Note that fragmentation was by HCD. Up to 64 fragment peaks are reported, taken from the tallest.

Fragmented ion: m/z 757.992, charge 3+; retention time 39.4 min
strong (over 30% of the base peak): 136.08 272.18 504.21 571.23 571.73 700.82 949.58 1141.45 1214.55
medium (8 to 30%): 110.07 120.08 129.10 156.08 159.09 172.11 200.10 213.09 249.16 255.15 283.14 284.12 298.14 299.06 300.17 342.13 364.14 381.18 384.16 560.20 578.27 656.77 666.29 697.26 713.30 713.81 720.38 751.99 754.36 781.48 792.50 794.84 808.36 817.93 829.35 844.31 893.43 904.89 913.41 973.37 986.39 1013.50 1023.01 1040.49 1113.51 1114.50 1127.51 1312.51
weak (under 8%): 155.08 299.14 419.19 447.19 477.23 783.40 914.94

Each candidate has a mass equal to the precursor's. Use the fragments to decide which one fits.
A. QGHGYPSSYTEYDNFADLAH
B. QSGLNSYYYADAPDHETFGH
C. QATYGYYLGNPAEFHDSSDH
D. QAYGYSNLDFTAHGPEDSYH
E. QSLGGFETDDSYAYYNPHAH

C fits best.

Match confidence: firm, 99%
Peaks accounted for: 110.07 immonium H | 120.08 immonium F | 136.08 immonium Y | 156.08 y1 | 172.11 a2 | 200.10 b2 | 283.14 b3-H2O | 284.12 b3-NH3 | 298.14 int. PAE | 384.16 int. YGY | 447.19 b4-NH3 | 504.21 b5-NH3 | 560.20 y5 | 571.23 y10(2+) | 571.73 y10(2+) 13C | 656.77 y12(2+) | 666.29 b6-H2O | 697.26 y6 | 713.30 y13(2+) | 713.81 y13(2+) 13C | 751.99 p-H2O(3+) | 794.84 y14(2+) | 829.35 b7-H2O | 844.31 y7 | 904.89 y16(2+) | 973.37 y8 | 986.39 y17(2+) | 1113.51 b10-H2O | 1114.50 b10-NH3 | 1141.45 y10 | 1312.51 y12